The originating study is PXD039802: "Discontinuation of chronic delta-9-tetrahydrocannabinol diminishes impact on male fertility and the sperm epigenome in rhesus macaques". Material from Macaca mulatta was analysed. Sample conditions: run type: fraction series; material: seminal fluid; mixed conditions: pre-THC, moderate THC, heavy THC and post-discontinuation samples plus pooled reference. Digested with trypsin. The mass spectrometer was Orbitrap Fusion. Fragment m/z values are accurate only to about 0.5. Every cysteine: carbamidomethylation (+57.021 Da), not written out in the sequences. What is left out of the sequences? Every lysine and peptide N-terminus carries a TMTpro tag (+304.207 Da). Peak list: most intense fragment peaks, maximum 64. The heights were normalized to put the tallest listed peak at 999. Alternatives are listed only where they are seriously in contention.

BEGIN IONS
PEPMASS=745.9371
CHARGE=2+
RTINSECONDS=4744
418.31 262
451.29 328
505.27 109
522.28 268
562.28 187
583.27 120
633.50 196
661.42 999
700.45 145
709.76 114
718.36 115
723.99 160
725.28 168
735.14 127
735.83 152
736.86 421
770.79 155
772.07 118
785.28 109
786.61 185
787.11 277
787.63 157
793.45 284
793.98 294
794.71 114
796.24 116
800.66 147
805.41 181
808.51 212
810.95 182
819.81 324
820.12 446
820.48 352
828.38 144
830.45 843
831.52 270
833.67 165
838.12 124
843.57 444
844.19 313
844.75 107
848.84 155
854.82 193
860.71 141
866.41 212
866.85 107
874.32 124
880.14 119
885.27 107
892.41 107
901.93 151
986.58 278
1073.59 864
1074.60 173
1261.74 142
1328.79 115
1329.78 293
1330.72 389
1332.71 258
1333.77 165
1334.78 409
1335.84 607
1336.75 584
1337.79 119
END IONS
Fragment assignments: 830.45 = y7 | 986.58 = y9 +GV | 1073.59 = y10 +S | 418.31 = b1 +L | 505.27 = b2 +S | 562.28 = b3 +G | 661.42 = b4 +V | 633.50 = a4 | 736.86 = prec-H2O++ | 831.52 = y7 isotope | 1074.60 = y10 isotope
Top candidate: LSGVPITCLAR
Estimated confidence: high, 90%
Elemental formula: C59[13C]7H116N16[15N]2O18S | Precursor mass error: -1.0 ppm | Share of listed intensity explained: 29% | Bond coverage: 4 of 10 | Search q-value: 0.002 | Source protein: V-set and immunoglobulin domain containing 10 like (VSIG10L, F7DFE6) | Residues: 618-628 | Organism: Macaca mulatta | Order taken from the database: P5-R11